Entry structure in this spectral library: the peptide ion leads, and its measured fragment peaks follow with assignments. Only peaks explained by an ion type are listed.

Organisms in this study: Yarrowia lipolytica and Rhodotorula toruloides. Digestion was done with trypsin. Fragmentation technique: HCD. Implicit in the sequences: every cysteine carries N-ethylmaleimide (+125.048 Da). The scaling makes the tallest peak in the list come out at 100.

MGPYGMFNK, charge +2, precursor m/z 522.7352
```text
* m=120.08 h=5 <imm F>
* m=127.09 h=5 <GP-CO internal>
* m=129.10 h=10 <y1-H2O>
* m=130.09 h=4 <y1-NH3>
* m=136.07 h=7 <imm Y>
* m=147.11 h=9 <y1>
* m=155.08 h=6 <GP internal>
* m=161.07 h=3 <a2>
* m=189.07 h=9 <b2>
* m=233.13 h=12 <PY-CO internal>
* m=261.12 h=5 <PY internal>
* m=261.16 h=8 <y2>
* m=286.12 h=7 <b3>
* m=318.14 h=5 <GPY internal>
* m=408.22 h=7 <y3>
* m=421.19 h=6 <a4>
* m=428.70 h=100 <y7++>
* m=448.70 h=3 <y8-NH3++>
* m=449.19 h=3 <b4>
* m=457.22 h=19 <y8++>
* m=514.22 h=4 <parent-NH3++>
* m=539.27 h=5 <y4>
* m=596.29 h=31 <y5>
* m=759.35 h=29 <y6>
* m=856.40 h=22 <y7>
* m=913.42 h=55 <y8>
```
Confidence: 99%

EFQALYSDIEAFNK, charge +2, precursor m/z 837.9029
```text
* m=120.08 h=14 <imm F>
* m=136.07 h=19 <imm Y>
* m=249.12 h=19 <a2>
* m=387.17 h=37 <b3-H2O>
* m=405.18 h=16 <b3>
* m=408.22 h=13 <y3>
* m=458.20 h=32 <b4-H2O>
* m=476.21 h=16 <b4>
* m=479.26 h=15 <y4>
* m=589.30 h=9 <b5>
* m=690.84 h=15 <y12-H2O++>
* m=923.44 h=58 <y8>
* m=1086.51 h=100 <y9>
* m=1199.59 h=43 <y10>
* m=1270.63 h=43 <y11>
* m=1398.68 h=14 <y12>
```
Confidence: 99%

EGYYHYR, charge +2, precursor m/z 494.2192
```text
* m=110.07 h=5 <imm H>
* m=136.07 h=35 <imm Y>
* m=159.08 h=1 <a2>
* m=169.06 h=2 <b2-H2O>
* m=175.12 h=8 <y1>
* m=187.07 h=3 <b2>
* m=301.13 h=2 <YH internal>
* m=319.65 h=9 <y4++>
* m=332.12 h=2 <b3-H2O>
* m=338.18 h=20 <y2>
* m=350.13 h=3 <b3>
* m=401.19 h=9 <y5++>
* m=429.70 h=14 <y6++>
* m=458.21 h=2 <y3-NH3>
* m=475.24 h=30 <y3>
* m=485.21 h=100 <parent-H2O++>
* m=621.27 h=1 <y4-NH3>
* m=632.25 h=4 <b5-H2O>
* m=638.30 h=25 <y4>
* m=801.37 h=6 <y5>
* m=858.39 h=6 <y6>
```
Confidence: 99%